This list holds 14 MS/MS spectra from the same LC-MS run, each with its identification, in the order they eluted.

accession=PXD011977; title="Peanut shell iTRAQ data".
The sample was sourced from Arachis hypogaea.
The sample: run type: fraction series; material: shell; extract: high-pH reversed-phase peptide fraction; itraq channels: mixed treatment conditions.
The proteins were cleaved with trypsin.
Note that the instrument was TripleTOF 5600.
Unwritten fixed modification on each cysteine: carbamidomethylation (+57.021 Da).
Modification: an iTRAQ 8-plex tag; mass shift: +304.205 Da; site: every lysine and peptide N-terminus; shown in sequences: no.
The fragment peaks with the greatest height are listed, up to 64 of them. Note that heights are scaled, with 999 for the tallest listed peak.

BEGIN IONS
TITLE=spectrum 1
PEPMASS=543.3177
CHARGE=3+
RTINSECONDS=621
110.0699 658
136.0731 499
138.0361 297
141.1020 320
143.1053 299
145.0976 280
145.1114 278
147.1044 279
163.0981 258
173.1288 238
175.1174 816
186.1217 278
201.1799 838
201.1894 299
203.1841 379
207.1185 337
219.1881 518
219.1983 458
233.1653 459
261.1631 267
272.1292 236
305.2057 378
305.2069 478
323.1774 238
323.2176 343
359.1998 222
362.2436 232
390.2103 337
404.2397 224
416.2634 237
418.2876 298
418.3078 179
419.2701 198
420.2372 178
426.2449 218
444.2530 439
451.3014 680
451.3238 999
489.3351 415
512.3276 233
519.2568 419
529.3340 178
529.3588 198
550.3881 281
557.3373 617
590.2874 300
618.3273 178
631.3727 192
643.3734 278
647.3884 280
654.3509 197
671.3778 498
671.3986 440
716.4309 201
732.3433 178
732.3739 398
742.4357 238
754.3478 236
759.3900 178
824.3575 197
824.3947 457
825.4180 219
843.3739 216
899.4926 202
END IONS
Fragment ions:
| m/z | ion |
|---|---|
| 451.3238 | y1 |
| 489.3351 | b2 |
| 550.3881 | y2 |
| 716.4309 | b5-H2O |
First choice: LASASADGTVK
Confidence: probable
Mass error: -5.5 ppm | Intensity explained: 9% | Backbone bonds with an ion: 3 of 10 | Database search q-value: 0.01 | Order not fixed by the main ion series: L1-A2, S3-T9

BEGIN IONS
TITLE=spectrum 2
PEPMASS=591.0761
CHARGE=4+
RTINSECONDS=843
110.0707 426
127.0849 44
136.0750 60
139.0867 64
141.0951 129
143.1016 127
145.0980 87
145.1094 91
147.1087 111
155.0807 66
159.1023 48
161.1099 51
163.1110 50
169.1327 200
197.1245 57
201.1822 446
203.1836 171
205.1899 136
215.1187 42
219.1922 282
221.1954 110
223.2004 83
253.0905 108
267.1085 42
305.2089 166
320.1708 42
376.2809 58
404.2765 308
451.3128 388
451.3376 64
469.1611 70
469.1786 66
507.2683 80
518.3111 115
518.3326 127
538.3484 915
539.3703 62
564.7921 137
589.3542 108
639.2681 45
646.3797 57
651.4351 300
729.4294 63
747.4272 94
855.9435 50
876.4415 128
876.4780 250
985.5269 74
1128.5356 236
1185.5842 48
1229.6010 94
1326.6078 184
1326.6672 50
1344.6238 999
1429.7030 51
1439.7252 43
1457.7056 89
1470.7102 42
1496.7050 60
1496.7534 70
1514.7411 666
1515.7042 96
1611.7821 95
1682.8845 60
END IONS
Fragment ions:
| m/z | ion |
|---|---|
| 110.0707 | Imm-H |
| 127.0849 | int. GP-CO |
| 155.0807 | int. GP |
| 253.0905 | int. HD |
| 267.1085 | int. EH |
| 305.2089 | whole tag |
| 376.2809 | a1 |
| 404.2765 | b1 |
| 451.3128 | y1 |
| 507.2683 | b7^2 |
| 518.3326 | b2 |
| 538.3484 | y2 |
| 564.7921 | b8^2 |
| 589.3542 | b3 |
| 646.3797 | b4 |
| 651.4351 | y3 |
| 729.4294 | b5-H2O |
| 747.4272 | b5 |
| 855.9435 | b14^2 |
| 876.4780 | b6 |
| 1229.6010 | b9 |
| 1326.6078 | b10-H2O |
| 1344.6238 | b10 |
| 1439.7252 | b11-H2O |
| 1457.7056 | b11 |
| 1496.7050 | b12-H2O |
| 1514.7411 | b12 |
| 1611.7821 | b13 |
First choice: VNAGTEHDTDLGPVISK
Confidence: confident
Mass error: -1.9 ppm | Intensity explained: 62% | Backbone bonds with an ion: 16 of 16 | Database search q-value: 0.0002 | Order not fixed by the main ion series: none

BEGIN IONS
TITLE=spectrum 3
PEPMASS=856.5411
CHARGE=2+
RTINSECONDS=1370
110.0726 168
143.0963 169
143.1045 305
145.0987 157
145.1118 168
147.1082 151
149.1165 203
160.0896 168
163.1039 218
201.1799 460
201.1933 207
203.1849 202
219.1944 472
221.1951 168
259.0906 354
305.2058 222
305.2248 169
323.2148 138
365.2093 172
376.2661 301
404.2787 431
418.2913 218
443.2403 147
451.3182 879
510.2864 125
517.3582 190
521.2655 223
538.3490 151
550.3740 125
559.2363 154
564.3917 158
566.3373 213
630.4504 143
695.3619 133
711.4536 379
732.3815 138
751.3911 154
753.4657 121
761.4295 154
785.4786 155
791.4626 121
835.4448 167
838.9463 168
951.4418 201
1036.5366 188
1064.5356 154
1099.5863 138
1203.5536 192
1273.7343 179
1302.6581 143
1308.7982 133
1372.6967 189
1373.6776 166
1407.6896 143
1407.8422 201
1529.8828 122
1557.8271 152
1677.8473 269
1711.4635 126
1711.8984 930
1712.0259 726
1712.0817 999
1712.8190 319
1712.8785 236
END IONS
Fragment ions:
| m/z | ion |
|---|---|
| 404.2787 | b1 |
| 451.3182 | y1 |
| 517.3582 | b2 |
| 538.3490 | y2 |
| 630.4504 | b3 |
| 1308.7982 | y9 |
| 1712.0817 | p |
First choice: VILTTTLQSK
Confidence: probable
Mass error: -1.7 ppm | Intensity explained: 19% | Backbone bonds with an ion: 5 of 9 | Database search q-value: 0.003 | Species: Arachis hypogaea | Order not fixed by the main ion series: T4-Q8

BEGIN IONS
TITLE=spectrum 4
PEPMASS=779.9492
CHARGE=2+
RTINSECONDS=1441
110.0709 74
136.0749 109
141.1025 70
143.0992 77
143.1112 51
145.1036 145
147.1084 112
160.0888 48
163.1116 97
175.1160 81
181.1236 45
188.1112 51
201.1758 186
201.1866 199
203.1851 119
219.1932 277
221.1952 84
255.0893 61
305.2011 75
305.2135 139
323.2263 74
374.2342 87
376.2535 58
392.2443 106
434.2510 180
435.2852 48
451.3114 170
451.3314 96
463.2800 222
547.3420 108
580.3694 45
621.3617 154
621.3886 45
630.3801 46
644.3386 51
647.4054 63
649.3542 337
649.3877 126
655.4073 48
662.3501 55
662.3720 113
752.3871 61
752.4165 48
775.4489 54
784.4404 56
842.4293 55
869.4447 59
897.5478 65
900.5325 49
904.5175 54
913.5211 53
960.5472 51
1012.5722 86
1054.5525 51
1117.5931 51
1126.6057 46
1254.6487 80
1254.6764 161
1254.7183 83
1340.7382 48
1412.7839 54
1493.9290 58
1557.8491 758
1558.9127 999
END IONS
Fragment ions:
| m/z | ion |
|---|---|
| 305.2135 | whole tag |
| 434.2510 | b1 |
| 451.3114 | y1 |
| 547.3420 | b2 |
| 655.4073 | y3 |
| 662.3720 | b3 |
| 775.4489 | b4 |
| 784.4404 | y4 |
| 897.5478 | y5 |
| 1012.5722 | y6 |
First choice: EIDIEGFK
Confidence: probable
Mass error: -1.6 ppm | Intensity explained: 14% | Backbone bonds with an ion: 6 of 7 | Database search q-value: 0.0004 | Order not fixed by the main ion series: G6-F7

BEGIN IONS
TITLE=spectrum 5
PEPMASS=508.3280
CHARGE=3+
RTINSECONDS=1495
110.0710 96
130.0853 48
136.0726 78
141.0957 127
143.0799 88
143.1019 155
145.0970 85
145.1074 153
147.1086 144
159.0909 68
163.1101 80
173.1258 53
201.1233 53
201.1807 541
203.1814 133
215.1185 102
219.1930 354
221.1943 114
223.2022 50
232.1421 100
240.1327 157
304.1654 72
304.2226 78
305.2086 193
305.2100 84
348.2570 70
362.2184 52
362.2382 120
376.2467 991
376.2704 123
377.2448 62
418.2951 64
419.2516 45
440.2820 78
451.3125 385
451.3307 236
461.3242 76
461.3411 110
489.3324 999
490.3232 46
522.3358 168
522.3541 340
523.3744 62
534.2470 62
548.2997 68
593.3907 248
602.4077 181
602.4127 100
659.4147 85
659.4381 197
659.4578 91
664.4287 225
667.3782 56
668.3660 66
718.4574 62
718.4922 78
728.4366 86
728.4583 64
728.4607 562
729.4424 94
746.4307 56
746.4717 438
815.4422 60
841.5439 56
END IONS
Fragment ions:
| m/z | ion |
|---|---|
| 143.0799 | int. AA |
| 201.1233 | int. SL |
| 305.2100 | whole tag |
| 348.2570 | a1 |
| 376.2467 | b1 |
| 451.3125 | y1 |
| 461.3411 | a2 |
| 489.3324 | b2 |
| 522.3541 | y2 |
| 593.3907 | y3 |
| 602.4127 | b3 |
| 659.4381 | b4 |
| 664.4287 | y4 |
| 728.4607 | b5-H2O |
| 746.4717 | b5 |
| 841.5439 | b6-H2O |
First choice: AILGSLAAAK
Confidence: confident
Mass error: -5.4 ppm | Intensity explained: 49% | Backbone bonds with an ion: 9 of 9 | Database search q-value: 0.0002 | Species: Arachis hypogaea | Order not fixed by the main ion series: none

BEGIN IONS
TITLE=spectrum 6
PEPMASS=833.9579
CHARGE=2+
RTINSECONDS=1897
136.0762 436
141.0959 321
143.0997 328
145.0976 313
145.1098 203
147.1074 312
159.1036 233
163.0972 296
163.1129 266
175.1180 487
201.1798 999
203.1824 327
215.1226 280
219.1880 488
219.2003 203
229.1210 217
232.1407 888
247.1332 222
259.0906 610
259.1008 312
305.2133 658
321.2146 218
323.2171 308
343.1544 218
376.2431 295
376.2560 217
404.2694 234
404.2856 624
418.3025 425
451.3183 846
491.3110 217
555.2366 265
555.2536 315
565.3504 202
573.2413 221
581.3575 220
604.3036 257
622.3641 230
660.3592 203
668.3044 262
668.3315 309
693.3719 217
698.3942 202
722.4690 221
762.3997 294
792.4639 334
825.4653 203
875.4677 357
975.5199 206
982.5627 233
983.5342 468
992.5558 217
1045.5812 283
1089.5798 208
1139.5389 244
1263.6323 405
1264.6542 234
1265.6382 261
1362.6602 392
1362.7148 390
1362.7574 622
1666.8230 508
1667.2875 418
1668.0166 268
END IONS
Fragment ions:
| m/z | ion |
|---|---|
| 175.1180 | y1 |
| 232.1407 | y2 |
| 305.2133 | whole tag |
| 404.2856 | b1 |
| 491.3110 | b2 |
| 604.3036 | y6 |
| 622.3641 | b3 |
| 792.4639 | b5 |
| 875.4677 | y9 |
| 1045.5812 | y11 |
| 1263.6323 | y13 |
First choice: VSMAVIGTISGDGR
Confidence: confident
Mass error: -0.8 ppm | Intensity explained: 22% | Backbone bonds with an ion: 7 of 13 | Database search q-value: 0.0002 | Order not fixed by the main ion series: A4-V5, I6-T8, I9-D12

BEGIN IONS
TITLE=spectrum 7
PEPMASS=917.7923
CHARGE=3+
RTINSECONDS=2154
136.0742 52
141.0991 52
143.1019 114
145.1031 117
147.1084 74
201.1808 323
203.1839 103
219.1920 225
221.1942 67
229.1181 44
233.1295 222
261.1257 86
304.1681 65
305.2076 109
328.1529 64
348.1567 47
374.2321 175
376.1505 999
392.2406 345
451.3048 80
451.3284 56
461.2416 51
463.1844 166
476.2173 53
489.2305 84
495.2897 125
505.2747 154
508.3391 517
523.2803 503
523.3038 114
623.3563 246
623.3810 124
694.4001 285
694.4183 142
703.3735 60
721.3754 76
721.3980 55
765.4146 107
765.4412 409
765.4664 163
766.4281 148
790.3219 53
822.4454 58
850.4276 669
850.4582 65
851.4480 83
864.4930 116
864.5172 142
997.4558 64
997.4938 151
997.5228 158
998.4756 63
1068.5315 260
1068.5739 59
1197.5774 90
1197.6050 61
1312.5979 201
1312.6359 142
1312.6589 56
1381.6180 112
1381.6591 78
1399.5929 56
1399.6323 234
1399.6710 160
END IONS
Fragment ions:
| m/z | ion |
|---|---|
| 136.0742 | Imm-Y |
| 229.1181 | int. DL |
| 348.1567 | int. EFA |
| 376.1505 | int. PYD |
| 392.2406 | b1 |
| 463.1844 | int. FAED |
| 489.2305 | int. PYDL |
| 495.2897 | a2 |
| 505.2747 | b2-H2O |
| 508.3391 | y2 |
| 523.2803 | b2 |
| 623.3563 | y3 |
| 694.4001 | y4 |
| 703.3735 | b4-H2O |
| 721.3754 | b4 |
| 765.4412 | y5 |
| 850.4276 | b5 |
| 864.5172 | y6 |
| 997.4938 | b6 |
| 1068.5315 | b7 |
| 1197.5774 | b8 |
| 1312.5979 | b9 |
| 1381.6180 | b10-H2O |
| 1399.6323 | b10 |
First choice: SMPTEFAEDSPYDLVAADGK
Confidence: confident
Mass error: -0.7 ppm | Intensity explained: 59% | Backbone bonds with an ion: 14 of 19 | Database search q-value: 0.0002 | Order not fixed by the main ion series: P3-T4, P11-L14, G19-K20

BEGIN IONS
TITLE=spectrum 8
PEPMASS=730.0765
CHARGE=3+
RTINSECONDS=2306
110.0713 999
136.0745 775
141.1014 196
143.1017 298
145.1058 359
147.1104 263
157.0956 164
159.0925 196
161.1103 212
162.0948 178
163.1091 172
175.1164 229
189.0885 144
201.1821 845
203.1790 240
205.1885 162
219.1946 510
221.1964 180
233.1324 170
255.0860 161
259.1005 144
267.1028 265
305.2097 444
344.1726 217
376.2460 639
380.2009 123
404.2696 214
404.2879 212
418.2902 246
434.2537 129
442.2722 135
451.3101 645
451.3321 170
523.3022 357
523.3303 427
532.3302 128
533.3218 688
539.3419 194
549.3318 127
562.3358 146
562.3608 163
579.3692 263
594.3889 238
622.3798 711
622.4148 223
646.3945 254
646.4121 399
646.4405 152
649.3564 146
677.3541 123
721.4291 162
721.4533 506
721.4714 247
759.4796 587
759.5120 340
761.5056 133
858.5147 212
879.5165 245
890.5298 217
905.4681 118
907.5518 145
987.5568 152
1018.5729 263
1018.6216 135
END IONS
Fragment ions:
| m/z | ion |
|---|---|
| 136.0745 | Imm-Y |
| 305.2097 | whole tag |
| 404.2879 | b1 |
| 451.3101 | y1 |
| 533.3218 | b2 |
| 562.3608 | y2-NH3 |
| 579.3692 | y2 |
| 646.4121 | b3 |
| 759.4796 | b4 |
| 879.5165 | y5 |
| 890.5298 | b5 |
| 1018.5729 | b6 |
First choice: VELLMQYQSNVQK
Confidence: confident
Mass error: -4.9 ppm | Intensity explained: 27% | Backbone bonds with an ion: 9 of 12 | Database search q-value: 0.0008 | Order not fixed by the main ion series: Y7-Q8, S9-V11

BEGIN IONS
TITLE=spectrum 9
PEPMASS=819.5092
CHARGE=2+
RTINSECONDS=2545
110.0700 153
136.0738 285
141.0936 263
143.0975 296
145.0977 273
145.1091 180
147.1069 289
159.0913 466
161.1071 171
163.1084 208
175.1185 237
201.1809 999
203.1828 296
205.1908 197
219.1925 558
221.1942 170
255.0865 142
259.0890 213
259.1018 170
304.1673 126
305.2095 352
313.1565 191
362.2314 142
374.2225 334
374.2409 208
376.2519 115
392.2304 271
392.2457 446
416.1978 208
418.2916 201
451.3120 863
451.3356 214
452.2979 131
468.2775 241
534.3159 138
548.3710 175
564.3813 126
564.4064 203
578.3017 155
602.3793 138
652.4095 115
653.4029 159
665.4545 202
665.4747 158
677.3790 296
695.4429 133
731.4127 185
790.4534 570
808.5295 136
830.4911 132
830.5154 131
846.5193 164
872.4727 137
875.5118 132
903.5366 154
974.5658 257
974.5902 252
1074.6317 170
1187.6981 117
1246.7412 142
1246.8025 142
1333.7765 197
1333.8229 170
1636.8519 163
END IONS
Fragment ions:
| m/z | ion |
|---|---|
| 392.2457 | b1 |
| 451.3120 | y1 |
| 564.4064 | y2 |
| 602.3793 | b3 |
| 695.4429 | y3 |
| 808.5295 | y4 |
| 830.4911 | b5 |
| 1074.6317 | b7 |
| 1187.6981 | b8 |
First choice: SPLLDLMIK
Confidence: confident
Mass error: -0.5 ppm | Intensity explained: 16% | Backbone bonds with an ion: 6 of 8 | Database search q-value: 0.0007 | Order not fixed by the main ion series: P2-L3, L4-D5

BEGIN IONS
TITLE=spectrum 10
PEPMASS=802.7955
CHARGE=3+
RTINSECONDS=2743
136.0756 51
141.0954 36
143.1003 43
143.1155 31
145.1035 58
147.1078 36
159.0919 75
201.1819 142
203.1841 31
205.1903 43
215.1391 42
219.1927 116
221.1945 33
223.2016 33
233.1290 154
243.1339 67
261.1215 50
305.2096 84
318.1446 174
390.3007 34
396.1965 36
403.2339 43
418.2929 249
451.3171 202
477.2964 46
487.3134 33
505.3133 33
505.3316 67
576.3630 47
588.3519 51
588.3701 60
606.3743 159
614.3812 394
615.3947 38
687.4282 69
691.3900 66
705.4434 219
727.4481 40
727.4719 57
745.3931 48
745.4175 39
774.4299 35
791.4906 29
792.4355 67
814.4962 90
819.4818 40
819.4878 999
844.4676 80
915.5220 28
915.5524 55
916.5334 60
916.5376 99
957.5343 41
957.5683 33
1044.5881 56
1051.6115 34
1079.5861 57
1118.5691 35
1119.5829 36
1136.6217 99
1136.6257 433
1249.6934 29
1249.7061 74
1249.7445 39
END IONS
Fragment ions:
| m/z | ion |
|---|---|
| 136.0756 | Imm-Y |
| 215.1391 | int. LE-CO |
| 233.1290 | int. PY-CO |
| 243.1339 | int. LE |
| 261.1215 | int. PY |
| 305.2096 | whole tag |
| 318.1446 | int. PYG |
| 390.3007 | a1 |
| 418.2929 | b1 |
| 451.3171 | y1 |
| 487.3134 | b2-H2O |
| 505.3316 | b2 |
| 588.3701 | b3-H2O |
| 606.3743 | b3 |
| 614.3812 | y2 |
| 687.4282 | b4-H2O |
| 705.4434 | b4 |
| 727.4719 | y3 |
| 791.4906 | a5 |
| 814.4962 | y4 |
| 819.4878 | b5 |
| 915.5524 | y5 |
| 916.5376 | b6 |
| 1044.5881 | y6 |
| 1136.6257 | b8 |
| 1249.7061 | b9 |
First choice: ISTVNPYGILETSIYK
Confidence: confident
Mass error: -0.9 ppm | Intensity explained: 68% | Backbone bonds with an ion: 14 of 15 | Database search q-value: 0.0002 | Order not fixed by the main ion series: Y7-G8

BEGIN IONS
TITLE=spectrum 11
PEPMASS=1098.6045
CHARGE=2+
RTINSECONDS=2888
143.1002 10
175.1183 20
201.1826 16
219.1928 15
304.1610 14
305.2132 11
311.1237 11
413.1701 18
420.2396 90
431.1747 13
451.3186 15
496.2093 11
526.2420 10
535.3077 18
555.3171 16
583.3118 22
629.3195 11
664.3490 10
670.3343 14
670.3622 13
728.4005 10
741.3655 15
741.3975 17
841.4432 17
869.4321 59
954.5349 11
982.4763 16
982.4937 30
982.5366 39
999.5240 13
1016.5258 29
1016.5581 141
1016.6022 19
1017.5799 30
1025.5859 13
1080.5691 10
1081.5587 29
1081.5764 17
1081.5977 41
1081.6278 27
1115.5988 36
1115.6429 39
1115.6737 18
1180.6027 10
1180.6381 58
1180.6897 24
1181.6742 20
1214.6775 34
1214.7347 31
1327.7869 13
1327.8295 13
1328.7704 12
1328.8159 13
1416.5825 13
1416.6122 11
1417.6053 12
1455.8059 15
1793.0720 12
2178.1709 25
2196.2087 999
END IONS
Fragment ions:
| m/z | ion |
|---|---|
| 175.1183 | y1 |
| 305.2132 | whole tag |
| 420.2396 | b1 |
| 535.3077 | y4 |
| 555.3171 | a2 |
| 583.3118 | b2 |
| 664.3490 | y5 |
| 670.3343 | b3 |
| 741.3655 | b4 |
| 869.4321 | b5 |
| 999.5240 | y9-NH3 |
| 1016.5581 | y9 |
| 1081.5764 | b7 |
| 1115.5988 | y10 |
| 1180.6381 | b8 |
| 1214.6775 | y11 |
| 1327.7869 | y12 |
| 1455.8059 | y13 |
First choice: DYSAQLVVPAALEFVNR
Confidence: confident
Mass error: +2.3 ppm | Intensity explained: 26% | Backbone bonds with an ion: 11 of 16 | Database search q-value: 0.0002 | Order not fixed by the main ion series: P9-L12, F14-N16

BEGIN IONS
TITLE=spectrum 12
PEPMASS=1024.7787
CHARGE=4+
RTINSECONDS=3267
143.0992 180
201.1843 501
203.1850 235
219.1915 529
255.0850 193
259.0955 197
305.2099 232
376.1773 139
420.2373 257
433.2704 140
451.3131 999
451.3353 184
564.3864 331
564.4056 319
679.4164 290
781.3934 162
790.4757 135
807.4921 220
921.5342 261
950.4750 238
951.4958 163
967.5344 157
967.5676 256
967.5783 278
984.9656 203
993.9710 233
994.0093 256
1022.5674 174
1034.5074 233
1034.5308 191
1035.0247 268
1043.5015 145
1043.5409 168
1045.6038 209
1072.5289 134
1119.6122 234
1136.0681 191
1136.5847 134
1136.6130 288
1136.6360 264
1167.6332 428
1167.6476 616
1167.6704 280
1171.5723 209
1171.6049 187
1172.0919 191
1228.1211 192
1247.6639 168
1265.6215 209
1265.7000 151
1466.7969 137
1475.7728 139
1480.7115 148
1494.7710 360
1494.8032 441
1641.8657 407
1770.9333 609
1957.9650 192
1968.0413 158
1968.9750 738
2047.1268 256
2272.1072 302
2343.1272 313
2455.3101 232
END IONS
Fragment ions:
| m/z | ion |
|---|---|
| 420.2373 | b1 |
| 451.3131 | y1 |
| 564.4056 | y2 |
| 679.4164 | y3 |
| 790.4757 | y4-NH3 |
| 807.4921 | y4 |
| 921.5342 | y5 |
| 950.4750 | b11^2 |
| 967.5676 | b3 |
| 994.0093 | b12^2 |
| 1022.5674 | y6 |
| 1034.5308 | b13-H2O^2 |
| 1035.0247 | b13-NH3^2 |
| 1043.5409 | b13^2 |
| 1119.6122 | y7-NH3 |
| 1136.0681 | b15^2 |
| 1136.6130 | y7 |
| 1167.6476 | b5 |
| 1171.5723 | b16^2 |
| 1228.1211 | b17^2 |
| 1247.6639 | b6-NH3 |
| 1466.7969 | a8 |
| 1475.7728 | y10-H2O |
| 1494.8032 | b8 |
| 1641.8657 | b9 |
| 1770.9333 | b10 |
| 1968.9750 | b12-H2O |
First choice: DKDAEPTEFEESVGQALFDLENTNQDLK with an M+1 precursor
Confidence: probable
Intensity explained: 49% | Backbone bonds with an ion: 19 of 27 | Order not fixed by the main ion series: K2-D3, A4-E5, P6-E8, G14-Q15, F18-E21

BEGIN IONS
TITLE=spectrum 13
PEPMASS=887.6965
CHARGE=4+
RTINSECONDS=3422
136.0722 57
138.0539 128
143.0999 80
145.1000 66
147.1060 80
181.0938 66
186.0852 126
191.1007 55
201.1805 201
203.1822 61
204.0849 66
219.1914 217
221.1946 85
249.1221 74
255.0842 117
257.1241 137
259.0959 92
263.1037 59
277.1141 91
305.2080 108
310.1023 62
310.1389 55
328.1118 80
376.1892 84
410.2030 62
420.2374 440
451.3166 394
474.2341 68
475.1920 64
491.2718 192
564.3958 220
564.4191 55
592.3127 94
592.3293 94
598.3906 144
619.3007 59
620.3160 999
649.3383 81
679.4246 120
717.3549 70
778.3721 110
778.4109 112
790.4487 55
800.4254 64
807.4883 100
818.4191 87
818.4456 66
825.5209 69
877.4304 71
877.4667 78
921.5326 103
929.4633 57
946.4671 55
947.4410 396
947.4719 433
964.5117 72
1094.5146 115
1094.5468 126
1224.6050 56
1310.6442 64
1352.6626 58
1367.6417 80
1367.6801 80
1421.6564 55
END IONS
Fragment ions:
| m/z | ion |
|---|---|
| 186.0852 | int. GQ |
| 257.1241 | int. GQA |
| 263.1037 | int. FD |
| 420.2374 | b1 |
| 451.3166 | y1 |
| 491.2718 | b2 |
| 564.3958 | y2 |
| 592.3293 | a3 |
| 620.3160 | b3 |
| 679.4246 | y3 |
| 790.4487 | y4-NH3 |
| 807.4883 | y4 |
| 818.4191 | b5 |
| 877.4667 | y12^2 |
| 921.5326 | y5 |
| 929.4633 | b6-H2O |
| 947.4719 | b6 |
| 1094.5468 | b7 |
| 1421.6564 | b10-H2O |
First choice: DAEPTEFEESVGQALFDLENTNQDLK
Confidence: probable
Mass error: +3.0 ppm | Intensity explained: 49% | Backbone bonds with an ion: 12 of 25 | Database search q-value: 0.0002 | Species: Arachis hypogaea | Order not fixed by the main ion series: P4-T5, E8-A14, L15-T21

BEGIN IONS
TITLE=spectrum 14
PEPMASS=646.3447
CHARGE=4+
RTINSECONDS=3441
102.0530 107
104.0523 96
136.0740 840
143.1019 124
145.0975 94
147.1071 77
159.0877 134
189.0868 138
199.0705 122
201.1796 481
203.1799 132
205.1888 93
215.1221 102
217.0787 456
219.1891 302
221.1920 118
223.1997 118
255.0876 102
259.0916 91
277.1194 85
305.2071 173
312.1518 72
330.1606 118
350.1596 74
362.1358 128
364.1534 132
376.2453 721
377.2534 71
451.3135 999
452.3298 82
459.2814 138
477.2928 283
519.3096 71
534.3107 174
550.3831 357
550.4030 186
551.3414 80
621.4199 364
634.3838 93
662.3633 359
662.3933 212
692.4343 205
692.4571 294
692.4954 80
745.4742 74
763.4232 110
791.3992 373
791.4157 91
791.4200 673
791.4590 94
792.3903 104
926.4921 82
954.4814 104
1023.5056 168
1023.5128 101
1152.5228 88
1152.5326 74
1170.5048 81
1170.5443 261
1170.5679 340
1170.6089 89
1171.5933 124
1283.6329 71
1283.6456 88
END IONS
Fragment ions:
| m/z | ion |
|---|---|
| 102.0530 | Imm-E |
| 104.0523 | Imm-M |
| 136.0740 | Imm-Y |
| 189.0868 | int. SE-CO |
| 199.0705 | int. SE-H2O |
| 217.0787 | int. SE |
| 376.2453 | b1 |
| 451.3135 | y1 |
| 459.2814 | b2-H2O |
| 477.2928 | b2 |
| 534.3107 | b3 |
| 550.3831 | y2 |
| 621.4199 | y3 |
| 662.3633 | b4 |
| 692.4571 | y4 |
| 763.4232 | a5 |
| 791.4200 | b5 |
| 954.4814 | b6 |
| 1023.5056 | b7-H2O |
| 1152.5326 | b8-H2O |
| 1170.5679 | b8 |
| 1283.6456 | b9 |
First choice: ATGQEYSELLSEFMAAVK
Confidence: confident
Mass error: -2.4 ppm | Intensity explained: 56% | Backbone bonds with an ion: 12 of 17 | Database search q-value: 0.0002 | Species: Arachis hypogaea | Order not fixed by the main ion series: S7-E8, L10-M14